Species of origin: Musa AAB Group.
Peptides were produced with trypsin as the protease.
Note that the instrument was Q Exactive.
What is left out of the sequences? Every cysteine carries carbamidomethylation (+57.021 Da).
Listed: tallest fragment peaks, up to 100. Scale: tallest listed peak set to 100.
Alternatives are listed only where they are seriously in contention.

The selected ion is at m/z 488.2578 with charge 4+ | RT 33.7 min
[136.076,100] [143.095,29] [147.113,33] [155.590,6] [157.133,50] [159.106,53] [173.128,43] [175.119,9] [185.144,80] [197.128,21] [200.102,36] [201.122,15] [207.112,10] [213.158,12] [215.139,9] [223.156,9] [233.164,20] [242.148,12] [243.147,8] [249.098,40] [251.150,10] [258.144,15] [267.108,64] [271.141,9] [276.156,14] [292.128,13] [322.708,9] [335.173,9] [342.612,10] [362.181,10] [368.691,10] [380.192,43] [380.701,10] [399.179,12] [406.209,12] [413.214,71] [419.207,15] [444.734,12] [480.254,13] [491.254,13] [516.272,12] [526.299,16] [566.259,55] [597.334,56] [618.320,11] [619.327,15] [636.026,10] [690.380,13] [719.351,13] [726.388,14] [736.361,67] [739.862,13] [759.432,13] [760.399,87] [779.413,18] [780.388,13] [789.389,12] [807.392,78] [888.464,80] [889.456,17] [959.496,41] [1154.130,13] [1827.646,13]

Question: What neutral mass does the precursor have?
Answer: By the relation M = (m/z − 1.00728) × 4, M is 1949.002 Da.

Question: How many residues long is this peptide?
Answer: Its length is 19 residues.

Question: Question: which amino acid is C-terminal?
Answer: K, lysine.

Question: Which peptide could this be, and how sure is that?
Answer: EHLGELGALAAGAYALHEK
P(correct): 99%

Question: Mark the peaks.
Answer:
Imm-Y	136.076
y1	147.113
internal-AAG	200.102
y3 2+	207.112
internal-HL-CO	223.156
internal-LGA	242.148
b2-H2O	249.098
internal-HL	251.150
y2-H2O	258.144
b2	267.108
internal-AAGA	271.141
y2	276.156
internal-GAY	292.128
b3-H2O	362.181
b7 2+	368.691
b3	380.192
y6 2+	380.701
y3	413.214
b4-H2O	419.207
y8 2+	444.734
y9 2+	480.254
y4	526.299
b5	566.259
y5	597.334
b7	736.361
y6	760.399
b8-H2O	789.389
b8	807.392
y8	888.464
y9	959.496

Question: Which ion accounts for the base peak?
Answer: m/z 136.076 is due to Imm-Y, that is, the immonium ion of tyrosine.

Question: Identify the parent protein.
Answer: (wild Malaysian banana) hypothetical protein (GSMUA_173680.1, A0A804JL42, Musa acuminata), residues 38 to 56 (not unique: other genes encoding it, 1).